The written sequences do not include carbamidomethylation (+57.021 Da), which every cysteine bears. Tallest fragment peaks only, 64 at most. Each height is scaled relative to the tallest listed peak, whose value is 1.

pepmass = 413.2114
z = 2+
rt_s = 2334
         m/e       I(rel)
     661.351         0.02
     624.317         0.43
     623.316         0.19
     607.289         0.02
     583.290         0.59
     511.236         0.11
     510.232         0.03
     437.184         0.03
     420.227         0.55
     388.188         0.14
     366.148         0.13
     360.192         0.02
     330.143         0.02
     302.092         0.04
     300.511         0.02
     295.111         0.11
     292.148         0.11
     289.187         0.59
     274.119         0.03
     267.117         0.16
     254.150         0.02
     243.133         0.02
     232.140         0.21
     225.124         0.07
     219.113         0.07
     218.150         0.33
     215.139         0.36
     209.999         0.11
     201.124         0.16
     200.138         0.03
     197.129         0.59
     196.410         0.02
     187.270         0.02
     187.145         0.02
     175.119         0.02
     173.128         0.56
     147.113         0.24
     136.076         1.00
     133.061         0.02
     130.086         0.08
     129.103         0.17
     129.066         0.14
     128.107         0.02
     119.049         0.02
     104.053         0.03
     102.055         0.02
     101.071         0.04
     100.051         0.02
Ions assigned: 102.055 -> a1; 104.053 -> M immonium; 129.103 -> y1-H2O; 130.086 -> y1-NH3; 136.076 -> Y immonium; 147.113 -> y1; 200.138 -> y2-H2O; 201.124 -> y2-NH3; 215.139 -> a2; 218.150 -> y2; 225.124 -> b2-H2O; 243.133 -> b2; 267.117 -> int. YM-CO; 274.119 -> int. MAA; 289.187 -> y3; 292.148 -> y5(2+); 295.111 -> int. YM; 366.148 -> int. YMA; 388.188 -> b3-H2O; 420.227 -> y4; 437.184 -> int. YMAA; 583.290 -> y5
Best hit: EIYMAAK (99%)
Modifications: none; Elemental formula: C37H60N8O11S; Monoisotopic mass: 824.4102 Da; Mass error: -2.4 ppm; Explained intensity: 64%; Neutral mass: 824.408 Da; Order not fixed by the main ion series: E1-I2

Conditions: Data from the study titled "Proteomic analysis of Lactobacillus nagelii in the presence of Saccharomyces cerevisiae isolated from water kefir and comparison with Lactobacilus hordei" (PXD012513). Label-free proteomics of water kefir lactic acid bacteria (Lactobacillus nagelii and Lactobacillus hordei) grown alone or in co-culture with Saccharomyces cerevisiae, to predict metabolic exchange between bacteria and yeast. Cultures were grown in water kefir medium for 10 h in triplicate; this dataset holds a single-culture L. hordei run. The sample: organism: Liquorilactobacillus hordei; strain: TMW 1.1822; material: whole culture cells; treatment: none (single culture); time: 10 hour; medium: water kefir medium. The proteins had been digested by trypsin. Fragmentation: HCD; instrument: Q Exactive HF.